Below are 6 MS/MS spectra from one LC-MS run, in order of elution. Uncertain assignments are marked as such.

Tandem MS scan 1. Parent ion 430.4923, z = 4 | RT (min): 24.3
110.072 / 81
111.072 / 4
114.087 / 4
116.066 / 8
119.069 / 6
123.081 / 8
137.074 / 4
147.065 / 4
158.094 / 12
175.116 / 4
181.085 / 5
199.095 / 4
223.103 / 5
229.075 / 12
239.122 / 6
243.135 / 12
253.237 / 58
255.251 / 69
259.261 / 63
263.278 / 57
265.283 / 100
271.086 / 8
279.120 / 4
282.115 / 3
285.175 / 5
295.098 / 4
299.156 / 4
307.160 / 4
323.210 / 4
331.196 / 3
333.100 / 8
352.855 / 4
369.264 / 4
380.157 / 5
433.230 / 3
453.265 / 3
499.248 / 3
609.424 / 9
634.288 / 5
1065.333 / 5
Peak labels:
  175.116 y1 +R
  634.288 y5
  369.264 b1(2+) +(tmtpro)-K(tmtpro)
  158.094 y1-NH3
  110.072 immonium H
ID: (tmtpro)-K(tmtpro)HGGPSDQER
Probability correct: 0.90
Competing matches: nothing close
Mods: a TMTpro tag on the N-terminus and a TMTpro tag on K1; Taxon: Cricetulus griseus; Precursor neutral mass: 1717.940 Da

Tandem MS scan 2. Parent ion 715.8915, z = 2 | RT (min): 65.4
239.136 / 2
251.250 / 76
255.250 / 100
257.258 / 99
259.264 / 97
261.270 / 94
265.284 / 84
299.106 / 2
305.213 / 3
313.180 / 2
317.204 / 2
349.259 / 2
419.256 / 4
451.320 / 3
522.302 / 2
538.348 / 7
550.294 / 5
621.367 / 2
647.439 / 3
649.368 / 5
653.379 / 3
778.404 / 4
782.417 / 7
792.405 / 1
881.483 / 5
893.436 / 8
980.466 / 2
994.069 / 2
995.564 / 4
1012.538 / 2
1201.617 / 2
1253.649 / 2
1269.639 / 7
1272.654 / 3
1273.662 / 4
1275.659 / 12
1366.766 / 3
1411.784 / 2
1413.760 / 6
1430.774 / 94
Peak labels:
  451.320 y1 +K(tmtpro)
  538.348 y2 +S
  653.379 y3 +D
  782.417 y4 +E
  881.483 y5 +V
  1012.538 y6 +M
  419.256 b1 +(tmtpro)-N
  550.294 b2 +M
  649.368 b3 +V
  778.404 b4 +E
  893.436 b5 +D
  980.466 b6 +S
  522.302 a2
  621.367 a3
  1430.774 precursor
  305.213 intact tag
ID: (tmtpro)-NMVEDSK(tmtpro)
Probability correct: 0.90
Competing matches: nothing close
Mods: a TMTpro tag on the N-terminus and a TMTpro tag on K7; Taxon: Cricetulus griseus; Precursor neutral mass: 1429.768 Da

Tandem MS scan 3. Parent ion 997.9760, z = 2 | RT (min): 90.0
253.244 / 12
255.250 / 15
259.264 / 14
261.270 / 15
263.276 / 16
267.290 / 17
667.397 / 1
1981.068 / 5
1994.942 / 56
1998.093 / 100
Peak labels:
  1994.942 precursor
ID: (tmtpro)-YSSAPALYDSC(cam)VDSR
Probability correct: 0.60
Competing matches: nothing close
Precursor neutral mass: 1993.937 Da

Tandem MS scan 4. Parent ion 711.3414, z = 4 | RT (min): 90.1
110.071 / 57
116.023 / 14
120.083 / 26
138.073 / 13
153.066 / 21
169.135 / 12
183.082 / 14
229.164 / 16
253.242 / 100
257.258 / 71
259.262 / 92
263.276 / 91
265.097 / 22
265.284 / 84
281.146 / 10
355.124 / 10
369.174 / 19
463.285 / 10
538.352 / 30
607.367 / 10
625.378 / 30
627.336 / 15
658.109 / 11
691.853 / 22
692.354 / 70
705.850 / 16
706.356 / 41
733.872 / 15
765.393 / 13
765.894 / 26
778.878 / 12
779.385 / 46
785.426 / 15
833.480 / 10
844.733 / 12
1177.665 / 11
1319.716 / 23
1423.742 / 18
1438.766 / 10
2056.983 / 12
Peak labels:
  538.352 y2 +SK(tmtpro)
  625.378 y3 +S
  785.426 y4 +C(cam)
  463.285 b2 +(tmtpro)-TG
  705.850 b10(2+)
  779.385 b11(2+) +F
  607.367 y3-H2O
  110.071 immonium H
  120.083 immonium F
ID: (tmtpro)-TGPVLEHPDC(cam)FPC(cam)QDC(cam)SSK(tmtpro)
Probability correct: 0.90
Competing matches: nothing close
Mods: a TMTpro tag on the N-terminus, carbamidomethylation on C10, carbamidomethylation on C13, carbamidomethylation on C16 and a TMTpro tag on K19; Precursor neutral mass: 2841.336 Da

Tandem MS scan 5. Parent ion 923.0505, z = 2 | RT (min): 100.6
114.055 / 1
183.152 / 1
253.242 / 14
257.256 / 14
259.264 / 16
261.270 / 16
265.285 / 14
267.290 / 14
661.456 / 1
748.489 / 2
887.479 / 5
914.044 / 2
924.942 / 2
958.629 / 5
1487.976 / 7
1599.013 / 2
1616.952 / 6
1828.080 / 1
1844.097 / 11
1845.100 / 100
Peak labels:
  661.456 y3 +PLK(tmtpro)
  748.489 y4 +S
  958.629 y6 +PI
  1487.976 y8 +PK(tmtpro)
  114.055 b1 +(ac)-A
  887.479 b5
  1599.013 y9-H2O
  914.044 precursor-H2O(2+)
  1845.100 precursor
ID: (ac)-ADEPK(tmtpro)PISPLK(tmtpro)
Probability correct: 0.90
Competing matches: nothing close
Mods: acetylation on the N-terminus, a TMTpro tag on K5 and a TMTpro tag on K11; Precursor neutral mass: 1844.086 Da

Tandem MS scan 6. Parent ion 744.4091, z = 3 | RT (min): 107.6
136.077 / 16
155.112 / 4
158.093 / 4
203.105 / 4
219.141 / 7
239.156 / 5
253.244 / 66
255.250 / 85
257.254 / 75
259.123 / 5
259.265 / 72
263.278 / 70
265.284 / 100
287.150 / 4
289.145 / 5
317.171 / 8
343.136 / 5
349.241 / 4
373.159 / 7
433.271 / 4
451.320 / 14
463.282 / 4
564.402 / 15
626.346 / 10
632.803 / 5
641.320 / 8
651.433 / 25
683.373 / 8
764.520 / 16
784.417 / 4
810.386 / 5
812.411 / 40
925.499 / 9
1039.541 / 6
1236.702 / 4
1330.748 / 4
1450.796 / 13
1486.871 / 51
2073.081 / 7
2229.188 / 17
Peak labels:
  451.320 y1 +K(tmtpro)
  564.402 y2 +L
  651.433 y3 +S
  764.520 y4 +I
  463.282 b2 +(tmtpro)-TG
  626.346 b3 +Y
  683.373 b4 +G
  812.411 b5 +E
  925.499 b6 +I
  1039.541 b7 +N
  784.417 a5
  136.077 immonium Y
ID: (tmtpro)-TGYGEINGNAGEISLK(tmtpro)
Probability correct: 0.99
Competing matches: nothing close
Mods: a TMTpro tag on the N-terminus and a TMTpro tag on K16; Taxon: Cricetulus griseus; Precursor neutral mass: 2230.205 Da

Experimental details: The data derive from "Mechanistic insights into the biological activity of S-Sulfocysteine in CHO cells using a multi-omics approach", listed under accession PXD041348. The sample was taken from Cricetulus griseus. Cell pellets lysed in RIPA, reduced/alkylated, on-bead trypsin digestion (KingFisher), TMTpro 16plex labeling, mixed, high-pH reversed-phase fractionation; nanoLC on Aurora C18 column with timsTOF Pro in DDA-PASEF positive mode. The sample: run type: fraction series; strain: CHO-K1 GS; material: cells; extract: tryptic peptides, high pH reversed-phase fraction; fraction: fraction 2. Digestion protease: trypsin. Recorded on timsTOF Pro.